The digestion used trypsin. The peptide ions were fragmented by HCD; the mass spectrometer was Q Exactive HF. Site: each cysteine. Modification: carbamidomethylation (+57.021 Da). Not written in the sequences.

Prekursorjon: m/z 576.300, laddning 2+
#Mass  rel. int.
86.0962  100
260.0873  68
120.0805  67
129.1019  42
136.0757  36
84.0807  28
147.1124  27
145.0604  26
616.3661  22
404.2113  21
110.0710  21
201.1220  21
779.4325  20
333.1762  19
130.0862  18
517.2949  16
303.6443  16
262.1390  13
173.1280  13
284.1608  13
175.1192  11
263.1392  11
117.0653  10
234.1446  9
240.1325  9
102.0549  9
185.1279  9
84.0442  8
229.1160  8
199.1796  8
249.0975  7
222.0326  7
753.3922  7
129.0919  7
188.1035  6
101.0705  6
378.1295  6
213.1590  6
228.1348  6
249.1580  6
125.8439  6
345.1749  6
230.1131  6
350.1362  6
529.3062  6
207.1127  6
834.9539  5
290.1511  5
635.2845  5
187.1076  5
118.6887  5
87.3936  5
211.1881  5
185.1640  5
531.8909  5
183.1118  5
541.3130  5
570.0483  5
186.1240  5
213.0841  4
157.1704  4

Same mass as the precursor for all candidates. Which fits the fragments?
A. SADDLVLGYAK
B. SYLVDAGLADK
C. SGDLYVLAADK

C fits best.

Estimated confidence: very strong
Assigned peaks: Imm-K-17 (84.0807); Imm-L/I (86.0962); a2 (117.0653); y1-18 (129.1019); y1-17 (130.0862); Imm-Y (136.0757); b2 (145.0604); y1 (147.1124); internal LA (185.1279); internal VL-28 (185.1640); internal DL-28 (201.1220); internal VL (213.1590); internal DL (229.1160); b3 (260.0873); y2 (262.1390); internal YV (263.1392); y3 (333.1762); y4 (404.2113); y5 (517.2949); y6 (616.3661); y7 (779.4325)